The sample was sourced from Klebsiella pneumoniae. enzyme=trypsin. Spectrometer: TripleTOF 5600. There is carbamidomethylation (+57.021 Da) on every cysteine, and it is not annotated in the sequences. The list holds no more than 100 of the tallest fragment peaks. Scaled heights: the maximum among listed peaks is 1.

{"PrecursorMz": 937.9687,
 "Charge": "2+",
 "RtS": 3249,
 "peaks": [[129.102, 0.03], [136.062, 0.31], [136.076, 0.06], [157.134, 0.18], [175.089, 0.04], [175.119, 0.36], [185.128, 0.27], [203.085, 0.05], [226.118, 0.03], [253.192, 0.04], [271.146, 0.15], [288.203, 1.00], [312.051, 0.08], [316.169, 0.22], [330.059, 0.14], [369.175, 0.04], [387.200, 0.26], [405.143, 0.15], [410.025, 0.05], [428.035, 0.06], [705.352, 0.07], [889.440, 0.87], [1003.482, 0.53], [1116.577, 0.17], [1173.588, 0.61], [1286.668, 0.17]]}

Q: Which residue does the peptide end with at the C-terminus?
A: Arginine, R.

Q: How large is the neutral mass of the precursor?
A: The value is 1873.923 Da, the product of (m/z − 1.00728) and 2.

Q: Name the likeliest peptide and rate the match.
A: AIMASDLGLNPSSAGSDIR [very high]

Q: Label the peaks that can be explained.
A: y2 at 288.203, y9 at 889.440, y12 at 1173.588, y10 at 1003.482, y1 at 175.119, b2 at 185.128, b3 at 316.169, a2 at 157.134, y13 at 1286.668, int MASD at 405.143, y7 at 705.352, int MA at 203.085, int MA-CO at 175.089

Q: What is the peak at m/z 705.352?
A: Ion y7 is the peak at m/z 705.352: the last 7 residues (SAGSDIR), charge 1+.

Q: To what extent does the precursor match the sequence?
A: m/z (calc) = 937.9675; error = +1.3 ppm.

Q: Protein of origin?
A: Ribosome-recycling factor (frr, A0A0J4R4C3), residues 81 to 99; the same sequence is also encoded elsewhere (other genes: 1).